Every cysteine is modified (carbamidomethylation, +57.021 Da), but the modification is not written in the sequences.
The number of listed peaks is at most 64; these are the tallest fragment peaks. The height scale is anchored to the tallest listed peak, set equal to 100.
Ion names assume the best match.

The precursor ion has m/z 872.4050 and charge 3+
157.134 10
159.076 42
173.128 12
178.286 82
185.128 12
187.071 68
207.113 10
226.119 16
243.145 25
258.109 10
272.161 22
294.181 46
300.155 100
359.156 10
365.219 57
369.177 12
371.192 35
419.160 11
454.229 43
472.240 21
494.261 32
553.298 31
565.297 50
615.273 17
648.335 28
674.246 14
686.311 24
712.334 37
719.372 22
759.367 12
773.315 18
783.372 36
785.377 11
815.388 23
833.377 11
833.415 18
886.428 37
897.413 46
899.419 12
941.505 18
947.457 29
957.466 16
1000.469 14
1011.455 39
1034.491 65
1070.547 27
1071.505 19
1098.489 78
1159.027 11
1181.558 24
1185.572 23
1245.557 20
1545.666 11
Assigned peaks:
294.181  y2 +FK
365.219  y3 +A
494.261  y4 +E
565.297  y5 +A
712.334  y6 +M[+15.9949]
783.372  y7 +A
897.413  y8 +N
1011.455  y9 +N
1098.489  y10 +S
1245.557  y11 +F
1545.666  y14 +DAN
187.071  b2 +DA
300.155  b3 +I
371.192  b4 +A
472.240  b5 +T
941.505  b9
1070.547  b10 +E
1185.572  b11 +D
759.367  b14 2+ +ANF
648.335  y6-CH4SO
719.372  y7-CH4SO
833.415  y8-CH4SO
947.457  y9-CH4SO
1034.491  y10-CH4SO
1181.558  y11-CH4SO
454.229  b5-H2O
553.298  b6-H2O
159.076  a2
272.161  a3
157.134  AI-CO internal
185.128  AI internal
243.145  NK internal
258.109  QE internal
419.160  AM[+15.9949]AE internal
Plausible peptides:
1) DAIATVNKQEDANFSNNAM[+15.9949]AEAFK	confident, 99%
Precursor error: -1.4 ppm
Intensity explained: 76%
Cleavages seen: 17 of 23
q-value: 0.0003
Source protein: Small ribosomal subunit protein bS1 (rpsA, P0AG69)
Protein positions: 529-552
Taxon: Escherichia coli
Neutral mass: 2614.193 Da

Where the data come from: Origin (species): Escherichia coli. The study develops and validates false-discovery-rate estimation for protein-protein interactions identified by crosslinking mass spectrometry in E. coli. In this dataset, complexes affinity-purified from E. coli K12 strains with endogenously SPA-tagged RpoB, NusG or YacL were crosslinked with the photoactivatable crosslinker sulfo-SDA. Crosslinked peptides were separated by size exclusion and acquired per fraction in duplicate injections to map the binding site of YacL on RNA polymerase. Sample details: run type: fraction series; strain: K12; material: affinity pull-down eluate from cell lysate; genotype: SPA-tagged yacL; treatment: anti-FLAG pull-down, bait YacL; extract: sulfo-SDA crosslinked tryptic peptides, peptide size exclusion fraction; fraction: SEC fraction 08. Enzyme used for proteolysis: trypsin. The mass spectrometer used for acquisition was Orbitrap Fusion Lumos.